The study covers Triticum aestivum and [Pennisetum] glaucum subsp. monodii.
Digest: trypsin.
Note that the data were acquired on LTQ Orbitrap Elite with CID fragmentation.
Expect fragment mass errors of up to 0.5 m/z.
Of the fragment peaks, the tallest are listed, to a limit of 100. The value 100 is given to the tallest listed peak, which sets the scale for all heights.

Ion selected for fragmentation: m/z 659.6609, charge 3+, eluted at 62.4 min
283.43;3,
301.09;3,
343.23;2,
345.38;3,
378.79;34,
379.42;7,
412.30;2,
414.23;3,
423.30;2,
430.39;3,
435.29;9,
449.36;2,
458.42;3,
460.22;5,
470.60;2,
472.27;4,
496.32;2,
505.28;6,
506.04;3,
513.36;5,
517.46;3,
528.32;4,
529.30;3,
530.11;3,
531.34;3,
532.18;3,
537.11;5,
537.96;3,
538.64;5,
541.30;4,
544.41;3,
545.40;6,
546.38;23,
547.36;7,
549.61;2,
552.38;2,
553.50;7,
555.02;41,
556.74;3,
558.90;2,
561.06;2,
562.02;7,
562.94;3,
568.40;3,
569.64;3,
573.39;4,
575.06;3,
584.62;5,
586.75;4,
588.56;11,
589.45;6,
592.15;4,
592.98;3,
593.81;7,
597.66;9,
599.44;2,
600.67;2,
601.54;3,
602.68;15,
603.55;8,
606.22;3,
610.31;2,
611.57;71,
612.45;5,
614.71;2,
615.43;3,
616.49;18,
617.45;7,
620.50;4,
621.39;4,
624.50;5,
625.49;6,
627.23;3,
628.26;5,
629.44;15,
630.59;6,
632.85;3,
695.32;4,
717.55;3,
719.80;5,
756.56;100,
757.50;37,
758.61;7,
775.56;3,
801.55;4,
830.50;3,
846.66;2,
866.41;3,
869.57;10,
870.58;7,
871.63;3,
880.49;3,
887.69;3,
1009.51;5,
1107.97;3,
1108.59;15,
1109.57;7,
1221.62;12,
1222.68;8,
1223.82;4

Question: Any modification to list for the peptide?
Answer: None to report.

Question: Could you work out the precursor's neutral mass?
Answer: The m/z less the proton mass (1.00728), all multiplied by 3, is 1975.961 Da.

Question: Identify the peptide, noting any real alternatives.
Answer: STRYEENEVIPAQDVAR
Confidence: very high
Competing matches: none in contention

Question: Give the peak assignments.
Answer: y7++ = 378.79, y8++ = 435.29, b9++ = 555.02, y5 = 588.56, b10-H2O++ or b10-NH3++ = 602.68, b10++ = 611.57, y7 = 756.56, y7 M+1 = 757.50, y8 = 869.57, y8 M+1 = 870.58, b7 = 880.49, b8 = 1009.51, b9 = 1108.59, b9 M+1 = 1109.57, b10 = 1221.62, b10 M+1 = 1222.68

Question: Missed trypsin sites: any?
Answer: Total missed: 1 (after R3).